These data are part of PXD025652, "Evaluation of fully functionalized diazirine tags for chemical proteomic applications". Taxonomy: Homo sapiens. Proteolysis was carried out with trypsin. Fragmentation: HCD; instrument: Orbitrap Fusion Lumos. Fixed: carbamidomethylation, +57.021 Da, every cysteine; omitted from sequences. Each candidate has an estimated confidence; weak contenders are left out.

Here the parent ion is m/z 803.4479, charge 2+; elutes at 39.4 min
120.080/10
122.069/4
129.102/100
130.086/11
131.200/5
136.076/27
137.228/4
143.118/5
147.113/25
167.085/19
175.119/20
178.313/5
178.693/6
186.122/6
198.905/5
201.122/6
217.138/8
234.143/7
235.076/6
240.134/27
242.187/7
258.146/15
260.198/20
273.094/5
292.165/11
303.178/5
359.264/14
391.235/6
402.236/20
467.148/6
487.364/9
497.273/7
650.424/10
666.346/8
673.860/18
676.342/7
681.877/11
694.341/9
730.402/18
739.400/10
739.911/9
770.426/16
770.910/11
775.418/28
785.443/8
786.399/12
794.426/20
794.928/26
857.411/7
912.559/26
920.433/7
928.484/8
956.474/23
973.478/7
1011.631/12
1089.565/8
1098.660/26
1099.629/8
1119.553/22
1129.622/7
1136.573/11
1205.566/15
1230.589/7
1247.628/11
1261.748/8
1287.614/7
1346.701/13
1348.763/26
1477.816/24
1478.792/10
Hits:
#1 KESYSVYVYKVLK | 99%
PTMs: none; Molecular formula: C77H120N16O21; Calculated monoisotopic mass: 1604.8814 Da; Error: -0.1 ppm; Backbone bonds with an ion: 11 of 12; Precursor neutral mass: 1604.881 Da
Annotated peaks: {"y1-H2O": 129.102, "y1-NH3": 130.086, "imm. Y": 136.076, "y1": 147.113, "b2-H2O": 240.134, "y2-H2O": 242.187, "b2": 258.146, "y2": 260.198, "YK internal": 292.165, "y3": 359.264, "VYK internal": 391.235, "y4": 487.364, "y5": 650.424, "a6": 666.346, "b11++": 673.860, "b6-H2O": 676.342, "b6": 694.341, "b12++": 730.402, "y12++": 739.400, "p-NH3++": 794.928, "b7": 857.411, "y7": 912.559, "a8": 928.484, "b8": 956.474, "y8": 1011.631, "y9": 1098.660, "b9": 1119.553, "b10-NH3": 1230.589, "b10": 1247.628, "b11": 1346.701, "y11": 1348.763, "y12": 1477.816}